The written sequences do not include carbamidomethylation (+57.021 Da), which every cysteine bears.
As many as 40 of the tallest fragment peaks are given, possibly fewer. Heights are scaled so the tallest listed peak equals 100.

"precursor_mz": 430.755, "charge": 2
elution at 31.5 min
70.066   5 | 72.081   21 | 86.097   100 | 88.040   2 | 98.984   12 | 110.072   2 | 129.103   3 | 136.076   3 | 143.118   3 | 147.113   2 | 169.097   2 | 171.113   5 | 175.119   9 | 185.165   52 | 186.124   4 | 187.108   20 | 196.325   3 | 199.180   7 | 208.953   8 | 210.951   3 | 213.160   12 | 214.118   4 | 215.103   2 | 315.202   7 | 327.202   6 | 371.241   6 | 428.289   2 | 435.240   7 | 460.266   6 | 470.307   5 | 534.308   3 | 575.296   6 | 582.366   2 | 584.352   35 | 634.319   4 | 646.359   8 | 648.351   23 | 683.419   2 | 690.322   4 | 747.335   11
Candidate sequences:
* LVNVLM(ox)R | confident, 98%
Molecular formula: C37H69N11O10S
Cleavages seen: 4 of 6
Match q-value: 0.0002
Protein match: Protein HGH1 homolog (SMACR_00897, A0A8S8ZRK9)
Residues: 325-331
Neutral mass: 859.495 Da
Residues the ladder does not order: L1-V2, L5-M6
Explained peaks: imm V = 72.081 | imm L/I = 86.097 | y1 = 175.119 | a2 = 185.165 | VN-CO internal = 186.124 | b2 = 213.160 | VN internal = 214.118 | b3 = 327.202 | y3-CH4SO = 371.241 | y3 = 435.240 | y4-CH4SO = 470.307 | y4 = 534.308 | y5-CH4SO = 584.352 | y5 = 648.351 | y6-CH4SO = 683.419

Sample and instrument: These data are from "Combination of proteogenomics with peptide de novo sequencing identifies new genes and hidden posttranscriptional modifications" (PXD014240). Sample from Sordaria macrospora. Sample conditions: strain: R19027 (wild type); genotype: wild type; genome: PRJNA391581; material: mycelium; time: 7 days; medium: BMM liquid medium; method: trypsin digestion, pH 8. Peptides were produced with trypsin as the protease.